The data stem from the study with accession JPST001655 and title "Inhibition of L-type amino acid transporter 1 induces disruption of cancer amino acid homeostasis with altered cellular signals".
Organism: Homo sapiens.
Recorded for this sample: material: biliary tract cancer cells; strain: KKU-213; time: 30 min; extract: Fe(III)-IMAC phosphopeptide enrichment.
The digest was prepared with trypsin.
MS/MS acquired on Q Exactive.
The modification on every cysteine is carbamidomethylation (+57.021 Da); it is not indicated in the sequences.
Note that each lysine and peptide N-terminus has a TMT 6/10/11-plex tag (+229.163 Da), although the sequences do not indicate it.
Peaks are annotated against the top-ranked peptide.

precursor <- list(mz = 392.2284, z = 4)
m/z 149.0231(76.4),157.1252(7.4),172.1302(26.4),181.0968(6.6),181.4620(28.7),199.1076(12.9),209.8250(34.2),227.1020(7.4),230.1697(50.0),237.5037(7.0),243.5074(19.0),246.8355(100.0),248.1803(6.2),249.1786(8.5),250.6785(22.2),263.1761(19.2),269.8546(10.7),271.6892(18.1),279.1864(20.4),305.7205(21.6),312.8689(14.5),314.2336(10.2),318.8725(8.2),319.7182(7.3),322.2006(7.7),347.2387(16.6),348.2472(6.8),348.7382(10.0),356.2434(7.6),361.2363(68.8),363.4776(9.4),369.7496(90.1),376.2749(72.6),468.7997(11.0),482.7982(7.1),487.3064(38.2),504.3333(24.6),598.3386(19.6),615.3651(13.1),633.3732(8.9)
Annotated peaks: y1 +K at 376.2749, y2 +Q at 504.3333, y3 +E at 633.3732, b2++ +RR at 271.6892, b2+++ at 181.4620, y2-NH3 at 487.3064, y3-H2O at 615.3651, b2-NH3++ at 263.1761, b3-NH3++ at 319.7182, b4-H3PO4++ at 369.7496, b6-H3PO4++ at 482.7982, intact tag at 230.1697
Best candidate: RRLT[Phospho]PEQK, near certain
Modified residues: phosphorylation on T4; Elemental formula: C59[13C]8H119N18[15N]2O20P; Mass error: -0.7 ppm; Intensity explained: 40%; Measured neutral mass: 1564.884 Da; Residues the ladder does not order: R1-R2, L3-P5